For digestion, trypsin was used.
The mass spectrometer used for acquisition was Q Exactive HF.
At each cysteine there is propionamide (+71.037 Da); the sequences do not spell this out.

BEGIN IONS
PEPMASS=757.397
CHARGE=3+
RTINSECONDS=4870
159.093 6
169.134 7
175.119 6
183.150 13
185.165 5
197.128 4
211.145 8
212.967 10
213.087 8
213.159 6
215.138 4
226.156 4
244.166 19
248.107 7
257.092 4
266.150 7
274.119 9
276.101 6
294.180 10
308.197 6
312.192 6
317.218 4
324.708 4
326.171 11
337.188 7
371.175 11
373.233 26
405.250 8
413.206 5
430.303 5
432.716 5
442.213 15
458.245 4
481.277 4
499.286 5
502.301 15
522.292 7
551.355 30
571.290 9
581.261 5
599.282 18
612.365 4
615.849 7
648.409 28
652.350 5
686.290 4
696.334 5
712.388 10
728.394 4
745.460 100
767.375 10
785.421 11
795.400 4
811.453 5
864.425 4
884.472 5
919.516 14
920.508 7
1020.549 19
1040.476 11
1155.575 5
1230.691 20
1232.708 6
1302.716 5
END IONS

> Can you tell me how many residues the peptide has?
20 residues long.

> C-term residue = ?
It is lysine (K).

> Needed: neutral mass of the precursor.
Take the m/z, subtract 1.00728, multiply what remains by 3, and you get 2269.169 Da.

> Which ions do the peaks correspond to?
244.166 y2, 551.355 y5, 648.409 y6, 324.708 y6++, 745.460 y7, 373.233 y7++, 919.516 y8, 1020.549 y9, 1230.691 y11, 615.849 y11++, 274.119 b2, 371.175 b3, 599.282 b5, 696.334 b6, 795.400 b7, 1040.476 b9, 226.156 y2-H2O, 884.472 y16-NH3++, 571.290 a5, 169.134 PV-CO internal, 183.150 LP-CO internal, 197.128 PV internal, 211.145 LP internal, 213.087 PD internal, 215.138 IT internal, 248.107 TC-CO internal, 276.101 TC internal, 294.180 PIT-H2O internal, 308.197 PPI internal, 312.192 PIT internal, 326.171 PDL internal, 405.250 PPPI internal, 413.206 SPDL internal, 442.213 PVCA internal, 502.301 PPPPI internal, 522.292 PDLPV internal, 652.350 PVCAPI internal, 159.093 imm W

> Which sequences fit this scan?
1. WSPDLPVCAPITCPPPPIPK | 99%

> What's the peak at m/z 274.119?
Identity of m/z 274.119: b2 - the first 2 residues (WS), charge 1+.